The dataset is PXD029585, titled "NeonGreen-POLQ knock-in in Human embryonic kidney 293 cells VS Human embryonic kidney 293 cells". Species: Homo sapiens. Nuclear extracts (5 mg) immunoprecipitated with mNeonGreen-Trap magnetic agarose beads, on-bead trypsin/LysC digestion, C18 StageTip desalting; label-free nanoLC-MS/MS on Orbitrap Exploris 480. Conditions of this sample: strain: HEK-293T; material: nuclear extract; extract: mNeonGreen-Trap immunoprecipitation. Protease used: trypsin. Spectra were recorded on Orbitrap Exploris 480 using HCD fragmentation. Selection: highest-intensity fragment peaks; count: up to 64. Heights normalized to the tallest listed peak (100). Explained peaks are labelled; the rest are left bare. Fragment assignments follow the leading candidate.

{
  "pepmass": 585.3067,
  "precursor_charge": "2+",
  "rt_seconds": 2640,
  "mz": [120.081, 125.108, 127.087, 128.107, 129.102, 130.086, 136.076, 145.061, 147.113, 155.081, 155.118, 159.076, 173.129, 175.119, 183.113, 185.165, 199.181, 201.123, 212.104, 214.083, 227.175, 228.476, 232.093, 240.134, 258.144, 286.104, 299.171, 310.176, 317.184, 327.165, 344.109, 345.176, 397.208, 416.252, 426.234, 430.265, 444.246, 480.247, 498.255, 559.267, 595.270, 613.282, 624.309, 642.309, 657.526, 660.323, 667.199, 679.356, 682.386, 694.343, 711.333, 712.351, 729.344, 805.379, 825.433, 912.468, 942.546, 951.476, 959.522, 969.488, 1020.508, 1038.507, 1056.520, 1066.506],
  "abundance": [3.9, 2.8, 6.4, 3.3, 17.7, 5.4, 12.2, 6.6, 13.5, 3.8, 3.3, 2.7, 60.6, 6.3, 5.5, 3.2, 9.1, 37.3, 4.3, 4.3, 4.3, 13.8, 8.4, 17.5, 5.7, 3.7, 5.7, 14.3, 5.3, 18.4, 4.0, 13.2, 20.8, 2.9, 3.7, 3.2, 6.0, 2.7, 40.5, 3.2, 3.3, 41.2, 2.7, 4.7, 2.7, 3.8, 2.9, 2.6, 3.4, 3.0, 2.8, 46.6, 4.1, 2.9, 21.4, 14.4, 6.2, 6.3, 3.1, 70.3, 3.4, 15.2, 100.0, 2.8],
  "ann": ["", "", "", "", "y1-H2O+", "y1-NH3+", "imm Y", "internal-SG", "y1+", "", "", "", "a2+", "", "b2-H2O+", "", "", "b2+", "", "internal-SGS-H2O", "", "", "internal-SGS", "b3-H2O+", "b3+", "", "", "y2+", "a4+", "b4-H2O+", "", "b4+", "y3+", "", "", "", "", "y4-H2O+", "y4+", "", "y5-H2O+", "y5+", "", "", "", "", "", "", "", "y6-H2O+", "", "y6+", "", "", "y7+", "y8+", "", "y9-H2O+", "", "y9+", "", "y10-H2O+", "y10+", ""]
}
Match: ISGSLVDTSYK
ID confidence: 99%
Formula: C51H84N12O19; Calculated mass: 1168.5976 Da; Precursor mass error: +1.1 ppm; Share of listed intensity explained: 81%; Cleavages seen: 10 of 10; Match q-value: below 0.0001